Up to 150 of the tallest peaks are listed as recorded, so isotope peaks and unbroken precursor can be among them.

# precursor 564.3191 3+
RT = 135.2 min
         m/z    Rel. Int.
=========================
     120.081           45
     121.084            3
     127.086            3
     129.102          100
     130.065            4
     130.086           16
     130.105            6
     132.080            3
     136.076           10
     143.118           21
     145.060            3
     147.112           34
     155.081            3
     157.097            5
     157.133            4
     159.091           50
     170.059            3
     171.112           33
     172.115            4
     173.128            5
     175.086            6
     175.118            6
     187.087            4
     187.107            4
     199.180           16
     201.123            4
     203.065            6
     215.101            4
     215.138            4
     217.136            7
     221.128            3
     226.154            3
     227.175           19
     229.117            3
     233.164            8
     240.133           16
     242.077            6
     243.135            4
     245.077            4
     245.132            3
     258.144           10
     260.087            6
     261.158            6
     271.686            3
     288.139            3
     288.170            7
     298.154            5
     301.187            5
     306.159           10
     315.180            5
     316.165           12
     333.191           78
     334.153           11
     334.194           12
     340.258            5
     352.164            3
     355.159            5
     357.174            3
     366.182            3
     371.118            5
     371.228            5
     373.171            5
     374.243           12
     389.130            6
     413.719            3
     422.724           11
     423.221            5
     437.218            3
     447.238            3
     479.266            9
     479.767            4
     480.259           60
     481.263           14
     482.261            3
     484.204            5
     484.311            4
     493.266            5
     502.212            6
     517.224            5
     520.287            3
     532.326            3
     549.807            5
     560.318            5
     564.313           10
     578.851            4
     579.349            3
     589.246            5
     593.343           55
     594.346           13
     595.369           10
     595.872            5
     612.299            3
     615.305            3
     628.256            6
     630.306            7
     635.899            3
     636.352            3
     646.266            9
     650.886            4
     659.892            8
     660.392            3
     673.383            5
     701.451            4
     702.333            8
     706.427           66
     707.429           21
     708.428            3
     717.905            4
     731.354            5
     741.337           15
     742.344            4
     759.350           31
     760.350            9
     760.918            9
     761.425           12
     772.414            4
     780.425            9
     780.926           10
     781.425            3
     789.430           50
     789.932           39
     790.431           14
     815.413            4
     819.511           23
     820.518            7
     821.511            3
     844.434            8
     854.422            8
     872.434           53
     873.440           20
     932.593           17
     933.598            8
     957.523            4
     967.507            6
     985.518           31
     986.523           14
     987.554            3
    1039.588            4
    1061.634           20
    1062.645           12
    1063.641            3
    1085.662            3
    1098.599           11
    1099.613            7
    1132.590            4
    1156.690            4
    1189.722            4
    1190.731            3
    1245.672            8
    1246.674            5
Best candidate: LGSDEKELILLFWK
Probability: 99%
Modifications: none
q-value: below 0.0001
Protein: Epithelial splicing regulatory protein 1 (ESRP1, Q6NXG1)
Precursor neutral mass: 1689.935 Da
Identified fragments: y1 at 147.112; y2 at 333.191; y3 at 480.259; y4 at 593.343; y5 at 706.427; y6 at 819.511; y7 at 932.593; y8 at 1061.634; y9 at 1189.722; y9++ at 595.369; y10++ at 659.892; y12++ at 760.918; y13++ at 789.430; b2 at 171.112; b3 at 258.144; b4 at 373.171; b5 at 502.212; b6 at 630.306; b7 at 759.350; b8 at 872.434; b9 at 985.518; b9++ at 493.266; b10 at 1098.599; b10++ at 549.807; y1-H2O at 129.102; y1-NH3 at 130.086; y2-H2O at 315.180; y2-NH3 at 316.165; y10-H2O++ at 650.886; y13-H2O++ at 780.425; b3-H2O at 240.133; b4-H2O at 355.159; b5-H2O at 484.204; b6-H2O at 612.299; b7-H2O at 741.337; b8-H2O at 854.422; b9-H2O at 967.507; a2 at 143.118; a7 at 731.354; a8 at 844.434; a9 at 957.523; prec+++ at 564.313; GS internal at 145.060; LI-CO internal at 199.180; SD internal at 203.065; EL-CO internal at 215.138; LI internal at 227.175; LF-CO internal at 233.164; GSD-H2O internal at 242.077; EL internal at 243.135; DE internal at 245.077; GSD internal at 260.087; LF internal at 261.158; FW-CO internal at 306.159; FW internal at 334.153; LIL internal at 340.258; KEL internal at 371.228; LLF internal at 374.243; GSDE internal at 389.130; LFW internal at 447.238; KELI internal at 484.311; LLFW internal at 560.318; imm. F at 120.081; imm. W at 159.091; imm. F isotope at 121.084; y1-H2O isotope at 130.105; b2 isotope at 172.115; y2 isotope at 334.194; y3 isotope at 481.263; y4 isotope at 594.346; y9++ isotope at 595.872; y10++ isotope at 660.392; y5 isotope at 707.429; y5 2nd isotope at 708.428; b7-H2O isotope at 742.344; b7 isotope at 760.350; y12++ isotope at 761.425; y13-H2O++ isotope at 780.926; y13-H2O++ 2nd isotope at 781.425; y13++ isotope at 789.932; y13++ 2nd isotope at 790.431; y6 isotope at 820.518; b8 isotope at 873.440; y7 isotope at 933.598; b9 isotope at 986.523; y8 isotope at 1062.645; y8 2nd isotope at 1063.641; y9 isotope at 1190.731

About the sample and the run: Species in the dataset: Homo sapiens and Mus musculus. Digested with trypsin. Spectra from Q Exactive.